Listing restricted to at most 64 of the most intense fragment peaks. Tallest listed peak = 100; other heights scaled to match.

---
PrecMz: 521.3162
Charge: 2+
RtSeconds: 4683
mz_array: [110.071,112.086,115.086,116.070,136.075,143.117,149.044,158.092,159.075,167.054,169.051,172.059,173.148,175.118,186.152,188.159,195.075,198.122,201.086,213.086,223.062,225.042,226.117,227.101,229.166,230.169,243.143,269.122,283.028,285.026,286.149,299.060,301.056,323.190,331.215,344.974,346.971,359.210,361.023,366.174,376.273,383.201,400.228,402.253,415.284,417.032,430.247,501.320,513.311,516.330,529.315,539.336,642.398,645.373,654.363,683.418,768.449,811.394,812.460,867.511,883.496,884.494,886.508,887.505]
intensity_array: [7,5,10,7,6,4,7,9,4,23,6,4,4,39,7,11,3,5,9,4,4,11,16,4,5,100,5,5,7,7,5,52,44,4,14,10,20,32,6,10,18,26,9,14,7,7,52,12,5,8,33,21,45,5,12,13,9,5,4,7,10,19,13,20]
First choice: (tmt)-EAVLPQR 0.95
Molecular formula: C43[13C]4H81N12[15N]O13
Calculated mass: 1040.6181 Da
Share of listed intensity explained: 46%
Backbone bonds with an ion: 5 of 6
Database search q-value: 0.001
Measured neutral mass: 1040.618 Da
Residues the ladder does not order: P5-Q6
Peak labels: 175.12 y1 | 400.23 y3 | 513.31 y4 | 683.42 y6 | 359.21 b1 | 430.25 b2 | 529.32 b3 | 642.40 b4 | 867.51 b6 | 158.09 y1-NH3 | 286.15 y2-NH3 | 383.20 y3-NH3 | 331.22 a1 | 402.25 a2 | 501.32 a3 | 112.09 immonium R-NH3 | 230.17 tag ion

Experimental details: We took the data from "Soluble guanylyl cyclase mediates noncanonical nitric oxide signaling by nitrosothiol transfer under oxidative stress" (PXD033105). The study covers Mus musculus and Rattus norvegicus. Protease: trypsin. The mass spectrometer used for acquisition was Q Exactive HF.